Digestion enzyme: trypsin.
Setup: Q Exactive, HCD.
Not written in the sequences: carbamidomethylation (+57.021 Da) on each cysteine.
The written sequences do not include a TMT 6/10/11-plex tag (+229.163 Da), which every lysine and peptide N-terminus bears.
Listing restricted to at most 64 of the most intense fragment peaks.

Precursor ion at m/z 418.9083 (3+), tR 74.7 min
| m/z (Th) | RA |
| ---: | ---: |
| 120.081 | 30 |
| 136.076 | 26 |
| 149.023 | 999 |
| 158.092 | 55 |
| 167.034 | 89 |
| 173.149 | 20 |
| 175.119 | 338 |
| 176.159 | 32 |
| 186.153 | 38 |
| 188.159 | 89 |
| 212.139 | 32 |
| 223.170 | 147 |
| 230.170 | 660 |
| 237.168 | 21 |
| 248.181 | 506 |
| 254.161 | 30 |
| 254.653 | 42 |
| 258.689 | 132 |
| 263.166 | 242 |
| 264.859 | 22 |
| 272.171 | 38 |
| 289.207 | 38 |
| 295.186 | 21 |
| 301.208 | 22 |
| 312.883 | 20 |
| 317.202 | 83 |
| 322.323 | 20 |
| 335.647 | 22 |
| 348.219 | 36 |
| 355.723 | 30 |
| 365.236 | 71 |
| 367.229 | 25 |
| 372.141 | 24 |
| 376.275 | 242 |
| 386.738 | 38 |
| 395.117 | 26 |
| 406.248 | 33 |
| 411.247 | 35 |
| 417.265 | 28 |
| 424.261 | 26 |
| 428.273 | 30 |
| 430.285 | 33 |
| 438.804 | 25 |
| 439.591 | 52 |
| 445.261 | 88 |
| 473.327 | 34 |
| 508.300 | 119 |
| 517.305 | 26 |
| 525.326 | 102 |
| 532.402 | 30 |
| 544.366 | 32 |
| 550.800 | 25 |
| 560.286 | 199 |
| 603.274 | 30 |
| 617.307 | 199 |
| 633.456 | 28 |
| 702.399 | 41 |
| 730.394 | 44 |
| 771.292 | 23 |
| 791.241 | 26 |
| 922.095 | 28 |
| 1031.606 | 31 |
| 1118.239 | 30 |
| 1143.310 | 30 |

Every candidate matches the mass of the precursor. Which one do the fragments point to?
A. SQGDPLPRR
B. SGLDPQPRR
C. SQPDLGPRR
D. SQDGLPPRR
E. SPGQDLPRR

D. Matched b and y ions per candidate: 5 for A, 3 for B, 4 for C, 10 for D and 3 for E.

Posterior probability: 0.99
Peaks accounted for: whole tag at 230.170; y1 at 175.119; y4^2 at 263.166; b4 at 617.307; b3 at 560.286; y4-NH3 at 508.300; y4 at 525.326; b2 at 445.261; b1 at 317.202; y1-NH3 at 158.092; b5 at 730.394; y4-NH3^2 at 254.653; a5 at 702.399; a1 at 289.207; y6^2 at 348.219; y3-NH3 at 411.247; y3 at 428.273; a2 at 417.265